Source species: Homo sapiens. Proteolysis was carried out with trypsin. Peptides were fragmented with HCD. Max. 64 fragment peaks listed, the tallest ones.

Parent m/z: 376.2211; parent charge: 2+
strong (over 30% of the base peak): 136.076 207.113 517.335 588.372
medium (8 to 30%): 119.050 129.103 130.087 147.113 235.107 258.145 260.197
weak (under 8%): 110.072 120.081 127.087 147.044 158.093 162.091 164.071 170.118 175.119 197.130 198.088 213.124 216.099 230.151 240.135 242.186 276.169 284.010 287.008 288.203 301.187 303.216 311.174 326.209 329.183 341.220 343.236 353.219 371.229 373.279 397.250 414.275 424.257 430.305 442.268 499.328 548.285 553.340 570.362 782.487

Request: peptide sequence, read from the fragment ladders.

A neutral mass of 750.428 Da follows from the precursor at m/z 376.2211 with charge 2+.

The y series is read from the C-terminus and starts from water plus a proton (19.018):
y1 147.113: +128.095 = K
y2 260.197: +113.084 = L/I
y3 373.279: +113.082 = L/I
y4 430.305: +57.026 = G
y5 517.335: +87.030 = S
y6 588.372: +71.037 = A
Remaining mass between the last y ion and MH+: 163.06 = Y

The matching sequence is YASGLLK, which has a calculated mass of 750.428 Da. The mass differences alone cannot distinguish L from I.

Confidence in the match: secure, 99%
Fragment matches: 147.113 is y1; 260.197 is y2; 373.279 is y3; 430.305 is y4; 517.335 is y5; 588.372 is y6; 235.107 is b2; 129.103 is y1-H2O; 130.087 is y1-NH3; 242.186 is y2-H2O; 499.328 is y5-H2O; 570.362 is y6-H2O; 207.113 is a2; 198.088 is internal ASG-H2O; 216.099 is internal ASG; 240.135 is internal SGL-H2O; 258.145 is internal SGL; 329.183 is internal ASGL; 371.229 is internal SGLL; 136.076 is imm Y